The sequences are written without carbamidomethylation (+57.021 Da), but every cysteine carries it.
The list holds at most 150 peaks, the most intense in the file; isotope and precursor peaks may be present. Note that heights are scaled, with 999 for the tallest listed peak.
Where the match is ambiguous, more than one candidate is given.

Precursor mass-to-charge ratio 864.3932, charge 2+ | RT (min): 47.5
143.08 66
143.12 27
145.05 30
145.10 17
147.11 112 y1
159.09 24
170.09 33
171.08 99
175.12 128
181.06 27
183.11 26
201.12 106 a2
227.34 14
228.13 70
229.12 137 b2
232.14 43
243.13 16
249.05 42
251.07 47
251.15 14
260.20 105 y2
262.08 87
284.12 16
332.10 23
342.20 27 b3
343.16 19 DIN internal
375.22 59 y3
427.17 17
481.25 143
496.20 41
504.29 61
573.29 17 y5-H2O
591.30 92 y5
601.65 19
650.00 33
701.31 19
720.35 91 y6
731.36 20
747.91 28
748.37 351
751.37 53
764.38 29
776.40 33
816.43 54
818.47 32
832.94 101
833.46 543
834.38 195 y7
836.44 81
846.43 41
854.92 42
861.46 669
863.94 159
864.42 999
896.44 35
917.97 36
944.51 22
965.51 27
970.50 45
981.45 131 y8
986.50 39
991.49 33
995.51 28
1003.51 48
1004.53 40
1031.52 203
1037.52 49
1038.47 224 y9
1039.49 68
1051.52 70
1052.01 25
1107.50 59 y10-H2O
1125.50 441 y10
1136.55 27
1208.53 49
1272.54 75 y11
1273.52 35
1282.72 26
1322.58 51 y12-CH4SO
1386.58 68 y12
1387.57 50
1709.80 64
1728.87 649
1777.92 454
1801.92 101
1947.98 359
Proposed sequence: IDINM[Oxidation]SGFNETDDLK
Match confidence: 0.99
Alternatives: none
Calculated mass: 1726.7720 Da
Mass error: -0.1 ppm
Matched intensity: 22%
Bonds covered: 12 of 14
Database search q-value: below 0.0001
Taxon: Homo sapiens
Observed mass: 1726.772 Da
Residues the ladder does not order: I1-D2, T11-D12

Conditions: The sample under study is from Homo sapiens. The sample: material: laser-microdissected glomeruli (FFPE kidney biopsy); clinical group: C3 glomerulonephritis. Proteins were proteolysed with trypsin.